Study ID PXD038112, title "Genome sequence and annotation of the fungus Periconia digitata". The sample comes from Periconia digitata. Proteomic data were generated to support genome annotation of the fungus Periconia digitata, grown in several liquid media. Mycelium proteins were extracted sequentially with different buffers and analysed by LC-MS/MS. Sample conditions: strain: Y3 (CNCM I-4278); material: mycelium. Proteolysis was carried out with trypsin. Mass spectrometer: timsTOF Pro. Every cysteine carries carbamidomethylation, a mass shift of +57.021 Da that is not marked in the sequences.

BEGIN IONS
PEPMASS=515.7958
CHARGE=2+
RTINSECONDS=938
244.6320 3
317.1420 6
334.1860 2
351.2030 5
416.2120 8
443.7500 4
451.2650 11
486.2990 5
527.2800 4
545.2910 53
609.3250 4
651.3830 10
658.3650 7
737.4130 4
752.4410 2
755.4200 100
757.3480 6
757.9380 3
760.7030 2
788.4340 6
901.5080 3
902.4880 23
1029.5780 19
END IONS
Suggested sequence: KFPIPTEAK [0.99]
Mods: none; Formula: C49H79N11O13; Precursor mass error: -8.6 ppm; Share of listed intensity explained: 68%; From protein: Peroxisomal hydratase-dehydrogenase-epimerase (PDIGIT_LOCUS10163, A0A9W4XTI1); Protein's organism: Periconia digitata; Measured neutral mass: 1029.577 Da; Residues the ladder does not order: P5-K9
Ion assignments: 545.2910 (y5) | 658.3650 (y6) | 755.4200 (y7) | 902.4880 (y8) | 486.2990 (b4) | 527.2800 (y5-H2O) | 737.4130 (y7-H2O) | 334.1860 (b6-NH3++)